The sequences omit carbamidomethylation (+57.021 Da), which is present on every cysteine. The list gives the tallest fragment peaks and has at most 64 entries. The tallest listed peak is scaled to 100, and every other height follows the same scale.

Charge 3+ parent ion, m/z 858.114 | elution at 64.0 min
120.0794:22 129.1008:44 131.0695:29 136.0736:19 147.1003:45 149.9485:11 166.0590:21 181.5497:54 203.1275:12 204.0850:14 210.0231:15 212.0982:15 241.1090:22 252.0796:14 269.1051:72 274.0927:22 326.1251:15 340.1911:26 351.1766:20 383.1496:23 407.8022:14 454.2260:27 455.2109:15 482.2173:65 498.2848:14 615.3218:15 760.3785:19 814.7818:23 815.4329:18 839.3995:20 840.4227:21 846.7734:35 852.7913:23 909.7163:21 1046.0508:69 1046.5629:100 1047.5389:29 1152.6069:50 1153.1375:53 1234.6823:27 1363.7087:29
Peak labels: 120.0794: Imm-F, 129.1008: y_1-H2O+, 241.1090: a_2+, 269.1051: b_2+, 326.1251: b_3+, 351.1766: int(HGGV), 383.1496: b_4+, 482.2173: b_5+, 615.3218: int(PGGKQF), 1046.0508: y_19++, 1046.5629: y_9-NH3+, 1152.6069: y_22++, 1234.6823: y_11+, 1363.7087: y_12+
Peptide: MHGGVPGGKQFIENGSEFAQKLLK (fairly confident, 90%)
Modified residues: none | Calculated monoisotopic mass: 2571.3268 Da | Intensity explained: 48% | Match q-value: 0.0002 | Source protein: Extracellular glycoprotein lacritin (LACRT, Q9GZZ8) | Location: 106-129 | Measured neutral mass: 2571.320 Da | Residues whose order the peaks leave open: M1-H2, P6-I12, N14-K24

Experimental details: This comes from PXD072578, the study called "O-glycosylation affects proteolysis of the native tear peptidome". Species sampled: Homo sapiens. Sample details: material: tear fluid; extract: endogenous peptides (10 kDa filtrate). These are peptides measured without any protease digest. Fragmentation was carried out by HCD, with Orbitrap Eclipse as the instrument.